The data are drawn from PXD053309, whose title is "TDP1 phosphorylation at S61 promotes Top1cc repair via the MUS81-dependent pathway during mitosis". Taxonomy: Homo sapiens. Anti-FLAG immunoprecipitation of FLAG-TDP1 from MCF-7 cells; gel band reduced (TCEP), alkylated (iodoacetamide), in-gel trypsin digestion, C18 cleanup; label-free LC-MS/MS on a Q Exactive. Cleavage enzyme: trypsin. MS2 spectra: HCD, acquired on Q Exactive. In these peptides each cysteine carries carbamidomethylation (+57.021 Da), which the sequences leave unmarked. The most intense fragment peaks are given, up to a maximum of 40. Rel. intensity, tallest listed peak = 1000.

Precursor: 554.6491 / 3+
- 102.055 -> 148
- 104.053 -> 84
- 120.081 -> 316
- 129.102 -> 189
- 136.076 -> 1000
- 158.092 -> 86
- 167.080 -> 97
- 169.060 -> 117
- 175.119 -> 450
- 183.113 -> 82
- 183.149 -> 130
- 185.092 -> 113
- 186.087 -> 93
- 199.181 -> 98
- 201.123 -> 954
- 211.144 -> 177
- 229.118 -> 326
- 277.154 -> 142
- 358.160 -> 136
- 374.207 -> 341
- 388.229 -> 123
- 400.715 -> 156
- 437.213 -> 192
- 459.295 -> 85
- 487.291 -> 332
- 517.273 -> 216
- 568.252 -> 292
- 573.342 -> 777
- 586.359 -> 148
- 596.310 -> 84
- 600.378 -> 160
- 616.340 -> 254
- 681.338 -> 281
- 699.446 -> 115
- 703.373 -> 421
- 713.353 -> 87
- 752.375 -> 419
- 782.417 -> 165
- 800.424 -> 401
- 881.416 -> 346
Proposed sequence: VPLYLIYPSVENVR
Estimated confidence: secure, 99%
PTMs: none
Error: +4.0 ppm
Explained intensity: 45%
Bond coverage: 8 of 13
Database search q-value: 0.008
From protein: Tyrosyl-DNA phosphodiesterase 1 (TDP1, Q9NUW8)
Neutral mass: 1660.925 Da
Specificity: one end was not made by the enzyme
Order taken from the database: V1-L5, N12-V13
Assignments: y1 +R 175.119, y3 +NV 388.229, y4 +E 517.273, y5 +V 616.340, y6 +S 703.373, y7 +P 800.424, y7 2+ 400.715, b5 586.359, b6 +I 699.446, y1-NH3 158.092, y7-H2O 782.417, internal PLY 374.207, internal PLYL 487.291, internal PLYLI 600.378, Imm-E 102.055, Imm-Y 136.076